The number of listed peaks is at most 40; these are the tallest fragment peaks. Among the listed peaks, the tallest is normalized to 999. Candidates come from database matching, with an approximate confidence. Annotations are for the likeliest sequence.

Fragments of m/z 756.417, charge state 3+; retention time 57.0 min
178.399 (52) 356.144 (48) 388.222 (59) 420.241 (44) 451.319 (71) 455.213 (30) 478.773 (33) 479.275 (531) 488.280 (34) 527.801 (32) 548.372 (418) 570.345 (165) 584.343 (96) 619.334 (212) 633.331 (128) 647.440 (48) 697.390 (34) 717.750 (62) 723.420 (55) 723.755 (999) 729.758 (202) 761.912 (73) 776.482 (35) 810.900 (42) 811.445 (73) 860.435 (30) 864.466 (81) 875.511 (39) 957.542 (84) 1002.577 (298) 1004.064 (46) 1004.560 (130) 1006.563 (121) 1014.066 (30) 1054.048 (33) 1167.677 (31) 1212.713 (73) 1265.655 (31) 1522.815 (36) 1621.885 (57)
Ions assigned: 451.32 is y1, 548.37 is y2, 647.44 is y3, 776.48 is y4, 1002.58 is y6, 1212.71 is y8, 420.24 is b1, 619.33 is b3, 388.22 is b4 2+, 1265.66 is b8, 633.33 is b8 2+, 810.90 is b11 2+, 860.44 is b12 2+, 875.51 is y13-H3PO4 2+, 957.54 is b6-H3PO4, 479.28 is b6-H3PO4 2+, 527.80 is b7-H3PO4 2+, 1167.68 is b8-H3PO4, 584.34 is b8-H3PO4 2+, 697.39 is b10-H3PO4 2+, 1522.82 is b11-H3PO4, 761.91 is b11-H3PO4 2+, 1621.89 is b12-H3PO4, 811.45 is b12-H3PO4 2+, 723.76 is p-H3PO4 3+, 356.14 is int(PEE), 455.21 is int(PEEV)
Matches:
1. [TMTpro]-DAQRLS[Phospho]PIPEEVPK[TMTpro] (confidence 0.99)
Mods: a TMTpro tag on the N-terminus, phosphorylation on S6 and a TMTpro tag on K14; Chemical formula: C85[13C]14H166N21[15N]4O32P; Calculated monoisotopic mass: 2266.2219 Da; Matched intensity: 78%; Backbone bonds with an ion: 9 of 13; Source protein: Remodeling and spacing factor 1 (RSF1, Q96T23); Location: 599-612; Measured neutral mass: 2266.229 Da

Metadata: Biological source: Homo sapiens. Recorded for this sample: extract: phosphopeptide enrichment (Fe-NTA). Proteolytic enzyme: trypsin. Acquired on Orbitrap Fusion Lumos with HCD.